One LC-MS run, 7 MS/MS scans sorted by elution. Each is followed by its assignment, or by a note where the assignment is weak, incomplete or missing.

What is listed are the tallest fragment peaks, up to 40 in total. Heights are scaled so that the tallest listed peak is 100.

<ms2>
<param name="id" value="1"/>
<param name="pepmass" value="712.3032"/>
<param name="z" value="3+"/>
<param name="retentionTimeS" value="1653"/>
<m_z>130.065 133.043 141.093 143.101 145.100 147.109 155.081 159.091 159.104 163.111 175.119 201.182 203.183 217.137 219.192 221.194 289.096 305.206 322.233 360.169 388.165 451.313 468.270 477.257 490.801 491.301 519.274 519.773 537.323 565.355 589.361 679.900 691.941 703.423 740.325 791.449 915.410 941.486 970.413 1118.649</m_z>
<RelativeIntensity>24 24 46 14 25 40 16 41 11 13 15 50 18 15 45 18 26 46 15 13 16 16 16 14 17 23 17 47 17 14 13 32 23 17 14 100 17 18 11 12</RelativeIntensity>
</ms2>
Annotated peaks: 159.091 = imm(W); 133.043 = imm(C(cam)); 915.410 = b5; 468.270 = b1; 175.119 = y1; 740.325 = y6-64; 970.413 = y8-64
Putative peptide: [iTRAQ8plex]-YSAC[Carbamidomethyl]EWTEGQC[Carbamidomethyl]HM[Oxidation]R
Assignment confidence: 60%
Also possible: none

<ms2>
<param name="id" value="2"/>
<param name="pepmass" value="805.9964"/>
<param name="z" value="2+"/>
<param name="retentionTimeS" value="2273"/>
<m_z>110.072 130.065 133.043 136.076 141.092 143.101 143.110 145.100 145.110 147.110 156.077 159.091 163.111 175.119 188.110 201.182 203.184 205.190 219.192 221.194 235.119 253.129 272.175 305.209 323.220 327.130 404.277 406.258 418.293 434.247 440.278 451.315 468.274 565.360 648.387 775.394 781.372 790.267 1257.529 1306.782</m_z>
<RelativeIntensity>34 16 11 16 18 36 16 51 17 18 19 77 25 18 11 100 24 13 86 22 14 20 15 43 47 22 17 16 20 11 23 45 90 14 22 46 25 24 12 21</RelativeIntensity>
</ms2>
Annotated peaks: 451.315 = y1; 648.387 = b3; 406.258 = b1; 565.360 = y2
Putative peptide: [iTRAQ8plex]-TLEVSVINK[iTRAQ8plex]
Assignment confidence: 90%
Also possible: none
Modifications: an iTRAQ 8-plex tag on the N-terminus and an iTRAQ 8-plex tag on K9
Protein match: Putative extended synaptotagmin-2-like (C7M84_014104, A0A3R7PDZ9)

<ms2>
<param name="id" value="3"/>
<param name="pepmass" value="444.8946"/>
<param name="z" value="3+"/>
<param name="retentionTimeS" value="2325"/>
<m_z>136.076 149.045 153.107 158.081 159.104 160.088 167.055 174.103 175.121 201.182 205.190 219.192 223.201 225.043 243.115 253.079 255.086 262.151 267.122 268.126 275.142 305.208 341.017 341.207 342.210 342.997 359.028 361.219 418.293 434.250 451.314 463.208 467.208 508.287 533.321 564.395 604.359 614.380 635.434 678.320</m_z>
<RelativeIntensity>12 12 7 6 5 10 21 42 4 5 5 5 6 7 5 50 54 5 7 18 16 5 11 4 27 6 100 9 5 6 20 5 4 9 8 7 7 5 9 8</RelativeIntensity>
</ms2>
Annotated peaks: 361.219 = y3; 508.287 = y4; 678.320 = b3; 434.250 = b1; 262.151 = y2; 175.121 = y1
Putative peptide: [iTRAQ8plex]-EEDFFVSR
Assignment confidence: 90%
Also possible: none
Modifications: an iTRAQ 8-plex tag on the N-terminus

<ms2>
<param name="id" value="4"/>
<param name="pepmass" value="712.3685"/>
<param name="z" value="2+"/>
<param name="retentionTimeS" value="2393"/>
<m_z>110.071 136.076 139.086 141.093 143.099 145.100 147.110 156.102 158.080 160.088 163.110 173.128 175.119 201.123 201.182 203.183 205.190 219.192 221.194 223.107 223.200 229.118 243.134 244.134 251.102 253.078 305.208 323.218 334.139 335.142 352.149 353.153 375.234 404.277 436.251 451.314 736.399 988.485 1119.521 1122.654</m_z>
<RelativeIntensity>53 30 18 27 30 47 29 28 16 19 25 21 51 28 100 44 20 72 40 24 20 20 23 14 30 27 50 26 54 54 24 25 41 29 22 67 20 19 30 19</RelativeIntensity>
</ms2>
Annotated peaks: 110.071 = imm(H); 175.119 = y1; 375.234 = y3; 436.251 = b1; 736.399 = y6; 988.485 = y8
Putative peptide: [iTRAQ8plex]-MHDVFDSIR
Assignment confidence: 98%
Also possible: none
Modifications: an iTRAQ 8-plex tag on the N-terminus
Protein match: Innexin (inx, A0A3R7SYY6)

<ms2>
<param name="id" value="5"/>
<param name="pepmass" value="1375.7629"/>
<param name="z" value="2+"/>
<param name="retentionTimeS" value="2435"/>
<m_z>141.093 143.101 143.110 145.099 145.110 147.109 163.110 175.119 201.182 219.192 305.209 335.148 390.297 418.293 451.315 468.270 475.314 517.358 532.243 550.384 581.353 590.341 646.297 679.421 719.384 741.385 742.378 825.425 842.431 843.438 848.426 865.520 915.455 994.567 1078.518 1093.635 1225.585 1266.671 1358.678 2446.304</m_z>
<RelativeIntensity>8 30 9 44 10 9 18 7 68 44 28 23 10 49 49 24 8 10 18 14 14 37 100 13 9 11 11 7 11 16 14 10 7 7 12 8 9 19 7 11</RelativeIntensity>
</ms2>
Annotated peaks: 418.293 = b1; 451.315 = y1; 590.341 = b3; 305.209 = tag ion; 550.384 = y2; 848.426 = b5; 679.421 = y3; 1078.518 = b7; 390.297 = a1; 865.520 = y5; 719.384 = b4; 1225.585 = b8; 1093.635 = y7; 475.314 = b2; 994.567 = y6
Putative peptide: [iTRAQ8plex]-IGDEETEFK[iTRAQ8plex]VESVEVK[iTRAQ8plex]
Assignment confidence: 99%
Also possible: none
Modifications: an iTRAQ 8-plex tag on the N-terminus, an iTRAQ 8-plex tag on K9 and an iTRAQ 8-plex tag on K16
Protein match: Alanine--tRNA ligase (C7M84_024675, A0A3R7PZK5)

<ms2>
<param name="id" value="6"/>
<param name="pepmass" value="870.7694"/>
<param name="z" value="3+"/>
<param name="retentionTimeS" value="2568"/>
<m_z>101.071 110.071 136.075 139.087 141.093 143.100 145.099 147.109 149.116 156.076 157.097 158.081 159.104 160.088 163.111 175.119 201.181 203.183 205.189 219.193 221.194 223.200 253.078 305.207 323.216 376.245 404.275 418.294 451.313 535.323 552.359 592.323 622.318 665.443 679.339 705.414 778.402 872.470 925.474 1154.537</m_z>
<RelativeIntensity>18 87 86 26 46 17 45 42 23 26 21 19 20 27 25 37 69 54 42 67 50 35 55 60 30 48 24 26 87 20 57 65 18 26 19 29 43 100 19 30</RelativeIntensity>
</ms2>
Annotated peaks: 451.313 = y1; 136.075 = imm(Y); 552.359 = y2; 778.402 = b5; 1154.537 = b8; 665.443 = y3; 679.339 = b4; 925.474 = b6; 622.318 = b3; 101.071 = imm(Q)
Putative peptide: [iTRAQ8plex]-GMEGVFNDYGQQDEALTK[iTRAQ8plex]
Assignment confidence: 90%
Also possible: none
Modifications: an iTRAQ 8-plex tag on the N-terminus and an iTRAQ 8-plex tag on K18
Protein match: Tetraspanin (C7M84_010171, A0A0P0C4Q7)

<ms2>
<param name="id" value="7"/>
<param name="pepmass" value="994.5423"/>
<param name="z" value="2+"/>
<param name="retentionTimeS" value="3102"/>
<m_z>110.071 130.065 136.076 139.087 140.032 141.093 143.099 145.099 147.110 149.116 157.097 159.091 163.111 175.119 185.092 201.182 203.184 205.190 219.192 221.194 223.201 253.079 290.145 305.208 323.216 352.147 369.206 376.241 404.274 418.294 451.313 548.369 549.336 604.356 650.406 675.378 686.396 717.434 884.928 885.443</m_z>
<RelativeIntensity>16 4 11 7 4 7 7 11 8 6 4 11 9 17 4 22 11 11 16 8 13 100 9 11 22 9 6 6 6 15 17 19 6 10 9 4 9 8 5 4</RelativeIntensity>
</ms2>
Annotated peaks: 451.313 = y1; 110.071 = imm(H); 418.294 = b1; 686.396 = b3; 549.336 = b2
Putative peptide: [iTRAQ8plex]-LMHIAFDEFEK[iTRAQ8plex]
Assignment confidence: 90%
Also possible: none
Modifications: an iTRAQ 8-plex tag on the N-terminus and an iTRAQ 8-plex tag on K11
Protein match: Dynein heavy chain, cytoplasmic (C7M84_025389, A0A3R7PSP3)

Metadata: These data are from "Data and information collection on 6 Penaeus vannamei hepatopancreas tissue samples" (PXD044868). Material from Penaeus vannamei was analysed. Proteolysis: trypsin. Instrument for these spectra: Q Exactive HF.